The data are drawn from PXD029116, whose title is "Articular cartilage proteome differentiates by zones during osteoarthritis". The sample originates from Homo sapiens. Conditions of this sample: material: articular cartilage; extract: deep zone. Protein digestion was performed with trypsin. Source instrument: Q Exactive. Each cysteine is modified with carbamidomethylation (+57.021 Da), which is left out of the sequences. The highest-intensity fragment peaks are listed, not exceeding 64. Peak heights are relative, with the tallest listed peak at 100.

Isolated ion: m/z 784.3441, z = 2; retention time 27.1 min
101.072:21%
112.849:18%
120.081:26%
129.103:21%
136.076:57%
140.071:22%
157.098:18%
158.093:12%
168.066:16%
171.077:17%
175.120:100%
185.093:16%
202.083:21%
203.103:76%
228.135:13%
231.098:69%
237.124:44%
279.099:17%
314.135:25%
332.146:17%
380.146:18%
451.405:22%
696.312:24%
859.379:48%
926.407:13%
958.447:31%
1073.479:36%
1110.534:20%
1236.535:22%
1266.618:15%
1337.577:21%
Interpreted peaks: 175.12 y1 +R; 696.31 y5; 859.38 y6 +Y; 958.45 y7 +V; 1073.48 y8 +D; 1236.54 y9 +Y; 1337.58 y10 +T; 231.10 b2 +TE; 332.15 b3 +T; 158.09 y1-NH3; 314.14 b3-H2O; 203.10 a2; 279.10 internal YD; 380.15 internal TYD; 120.08 immonium F; 136.08 immonium Y
Peptide: TETYDVYCFVDR
Certainty: 0.99
Precursor error: +4.8 ppm | Bonds covered: 7 of 11 | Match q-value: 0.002 | Taxon: Homo sapiens | Cleavage: one end was not made by the enzyme | Stretches of unproven order: T1-E2, C8-D11